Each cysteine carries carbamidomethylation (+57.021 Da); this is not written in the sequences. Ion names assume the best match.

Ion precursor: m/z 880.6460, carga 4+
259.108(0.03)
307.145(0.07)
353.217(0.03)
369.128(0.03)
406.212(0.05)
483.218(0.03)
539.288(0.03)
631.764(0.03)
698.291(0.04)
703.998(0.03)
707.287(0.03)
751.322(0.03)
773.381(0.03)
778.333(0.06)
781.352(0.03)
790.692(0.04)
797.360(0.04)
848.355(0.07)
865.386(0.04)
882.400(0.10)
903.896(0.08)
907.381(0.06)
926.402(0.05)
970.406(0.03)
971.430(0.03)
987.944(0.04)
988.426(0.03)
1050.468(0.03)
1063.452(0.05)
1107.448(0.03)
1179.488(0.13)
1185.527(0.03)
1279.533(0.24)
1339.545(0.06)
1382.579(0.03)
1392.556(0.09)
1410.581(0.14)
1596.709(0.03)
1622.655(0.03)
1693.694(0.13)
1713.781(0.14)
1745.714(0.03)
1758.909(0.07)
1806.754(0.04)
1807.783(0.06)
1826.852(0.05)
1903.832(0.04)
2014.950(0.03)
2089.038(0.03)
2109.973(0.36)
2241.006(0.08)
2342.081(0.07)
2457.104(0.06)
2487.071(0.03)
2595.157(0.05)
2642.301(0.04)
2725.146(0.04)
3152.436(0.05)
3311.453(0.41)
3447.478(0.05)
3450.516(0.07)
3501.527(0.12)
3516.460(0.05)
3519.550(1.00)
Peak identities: 307.145 [y2], 406.212 [y3], 778.333 [y6], 1713.781 [y15], 1826.852 [y16], 971.430 [y17++], 2109.973 [y19], 2241.006 [y20], 2342.081 [y21], 2457.104 [y22], 865.386 [y23+++], 3311.453 [y29], 369.128 [b3], 698.291 [b6], 797.360 [b7], 926.402 [b8], 1063.452 [b9], 1279.533 [b11], 1410.581 [b12], 1693.694 [b15], 1806.754 [b16], 903.896 [b16++], 1903.832 [b17], 987.944 [b18++], 1392.556 [b12-H2O], 1382.579 [a12], 3519.550 [precursor], 353.217 [internal PAIA]
Assignment: AHCLSEVEHDTMPADLPAIAADFVEDQEVCK with a sodium ion in place of a proton (+21.982 Da) (unlocalised) - very likely, 90%
Protein match: Albumin (Alb, P07724); Precursor neutral mass: 3518.555 Da

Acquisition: Derived from Mus musculus. Conditions of this sample: material: sperm from caudal epididymis; time: 8 weeks old; multiplexed genotypes: Tmem232 knockout and wild type. Peptides were generated by digestion with trypsin. The mass spectrometer used for acquisition was timsTOF Pro. Charge deconvolution was applied to those fragments whose charge was readable.